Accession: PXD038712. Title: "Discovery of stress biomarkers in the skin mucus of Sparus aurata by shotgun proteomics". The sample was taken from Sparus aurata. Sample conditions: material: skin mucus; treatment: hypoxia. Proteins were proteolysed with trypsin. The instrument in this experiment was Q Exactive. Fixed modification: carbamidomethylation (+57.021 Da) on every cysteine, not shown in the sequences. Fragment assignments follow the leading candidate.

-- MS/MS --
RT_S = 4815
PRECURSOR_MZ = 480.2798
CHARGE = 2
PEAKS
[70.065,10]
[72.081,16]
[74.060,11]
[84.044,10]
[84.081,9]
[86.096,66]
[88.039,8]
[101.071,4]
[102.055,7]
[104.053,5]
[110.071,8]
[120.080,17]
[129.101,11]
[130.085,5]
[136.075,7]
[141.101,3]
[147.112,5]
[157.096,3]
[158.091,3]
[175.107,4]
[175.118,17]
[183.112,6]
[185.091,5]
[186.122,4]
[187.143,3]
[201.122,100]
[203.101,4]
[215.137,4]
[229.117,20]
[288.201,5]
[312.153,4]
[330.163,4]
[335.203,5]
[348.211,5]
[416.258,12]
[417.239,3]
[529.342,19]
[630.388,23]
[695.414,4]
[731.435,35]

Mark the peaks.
[(175.118, "y1"), (288.201, "y2"), (416.258, "y3"), (529.342, "y4"), (630.388, "y5"), (731.435, "y6"), (229.117, "b2"), (330.163, "b3"), (158.091, "y1-NH3"), (312.153, "b3-H2O"), (88.039, "a1"), (201.122, "a2"), (175.107, "TT-CO internal"), (185.091, "TT-H2O internal"), (187.143, "LT-CO internal"), (203.101, "TT internal"), (215.137, "LT internal"), (74.060, "immonium T"), (84.044, "immonium Q-NH3"), (86.096, "immonium L/I"), (101.071, "immonium Q")]

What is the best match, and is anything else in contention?
DLTTLQLR
Confidence: 0.99

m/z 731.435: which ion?
The signal at m/z 731.435 corresponds to y6, namely the last 6 residues (TTLQLR), charge 1+.

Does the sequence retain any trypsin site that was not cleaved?
No, none.

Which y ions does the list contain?
y1, y2, y3, y4, y5 and y6.

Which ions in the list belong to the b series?
b2 and b3.